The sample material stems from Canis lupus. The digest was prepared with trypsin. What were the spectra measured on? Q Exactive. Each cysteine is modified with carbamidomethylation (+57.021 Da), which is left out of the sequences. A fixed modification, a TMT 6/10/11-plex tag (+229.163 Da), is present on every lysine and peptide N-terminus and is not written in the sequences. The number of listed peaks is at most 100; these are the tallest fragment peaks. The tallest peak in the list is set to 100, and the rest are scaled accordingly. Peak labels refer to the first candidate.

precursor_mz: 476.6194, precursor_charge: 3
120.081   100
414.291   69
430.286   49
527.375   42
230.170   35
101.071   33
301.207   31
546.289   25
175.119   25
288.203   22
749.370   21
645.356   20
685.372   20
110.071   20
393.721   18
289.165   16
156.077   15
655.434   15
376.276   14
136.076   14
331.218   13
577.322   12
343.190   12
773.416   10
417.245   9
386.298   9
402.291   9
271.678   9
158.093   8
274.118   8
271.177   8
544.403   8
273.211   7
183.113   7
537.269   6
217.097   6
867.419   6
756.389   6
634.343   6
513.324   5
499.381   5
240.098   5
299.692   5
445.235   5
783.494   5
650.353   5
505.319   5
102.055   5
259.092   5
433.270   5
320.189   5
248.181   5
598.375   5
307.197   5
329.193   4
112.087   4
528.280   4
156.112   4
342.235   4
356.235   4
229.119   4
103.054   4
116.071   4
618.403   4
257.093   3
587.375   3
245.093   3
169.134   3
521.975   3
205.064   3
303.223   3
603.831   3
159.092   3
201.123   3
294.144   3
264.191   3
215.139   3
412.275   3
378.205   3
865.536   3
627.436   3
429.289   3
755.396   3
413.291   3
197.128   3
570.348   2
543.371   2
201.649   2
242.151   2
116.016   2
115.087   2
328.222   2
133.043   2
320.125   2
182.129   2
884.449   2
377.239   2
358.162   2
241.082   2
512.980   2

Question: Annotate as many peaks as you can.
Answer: {"y(1) +R": 175.12, "y(2) +L": 288.20, "y(3) +E": 417.25, "y(4) +E": 546.29, "y(5) +V": 645.36, "y(6) +Q": 773.42, "b(1) +A": 301.21, "b(2) +L": 414.29, "b(3) +L": 527.38, "b(4) +Q": 655.43, "b(5) +Q": 783.49, "y(1)-NH3": 158.09, "y(2)-NH3": 271.18, "y(4)-H2O": 528.28, "y(6)-NH3": 756.39, "y(6)-H2O++": 378.21, "y(7)-NH3": 884.45, "b(6)-NH3": 865.54, "a(1)": 273.21, "a(2)": 386.30, "a(3)": 499.38, "a(4)": 627.44, "int. VEE": 358.16, "Q immonium": 101.07, "E immonium": 102.06, "R-NH3 immonium": 112.09, "tag ion": 230.17}

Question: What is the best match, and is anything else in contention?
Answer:
1. ALLQQVEELR	almost certain, 99%

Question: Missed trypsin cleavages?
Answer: It has none.

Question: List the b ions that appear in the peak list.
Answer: b1, b2, b3, b4 and b5.

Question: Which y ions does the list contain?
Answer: y1, y2, y3, y4, y5 and y6.